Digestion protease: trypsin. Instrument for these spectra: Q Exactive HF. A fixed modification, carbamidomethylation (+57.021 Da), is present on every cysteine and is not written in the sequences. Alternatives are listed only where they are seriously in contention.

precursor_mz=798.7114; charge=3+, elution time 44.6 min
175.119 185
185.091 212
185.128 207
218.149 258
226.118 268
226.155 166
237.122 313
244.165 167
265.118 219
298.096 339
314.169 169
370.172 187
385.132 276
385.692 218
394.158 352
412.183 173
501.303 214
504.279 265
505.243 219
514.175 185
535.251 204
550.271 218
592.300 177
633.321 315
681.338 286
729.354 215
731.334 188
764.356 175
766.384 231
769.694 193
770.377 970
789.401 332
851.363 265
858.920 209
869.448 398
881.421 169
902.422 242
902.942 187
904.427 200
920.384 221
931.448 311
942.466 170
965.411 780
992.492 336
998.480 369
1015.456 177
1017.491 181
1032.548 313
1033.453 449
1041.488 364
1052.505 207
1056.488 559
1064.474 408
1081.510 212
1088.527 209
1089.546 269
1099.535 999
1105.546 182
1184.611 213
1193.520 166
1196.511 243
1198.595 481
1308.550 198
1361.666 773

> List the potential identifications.
SPQGYTDNGIYVTEVHEGSAAAK
How sure: near certain

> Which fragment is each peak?
185.09 (b2); 218.15 (y2); 226.12 (internal PQ); 237.12 (internal YT-CO); 265.12 (internal YT); 370.17 (b4); 385.69 (y8 2+); 504.28 (y6); 550.27 (y11 2+); 633.32 (y7); 681.34 (y13 2+); 766.38 (y15 2+); 769.69 (y22 3+); 770.38 (y8); 869.45 (y9); 920.38 (b9); 931.45 (y18 2+); 998.48 (y10); 1015.46 (b10-H2O); 1033.45 (b10); 1041.49 (y20 2+); 1081.51 (y11-H2O); 1099.54 (y11); 1196.51 (b11); 1198.60 (y12); 1361.67 (y13)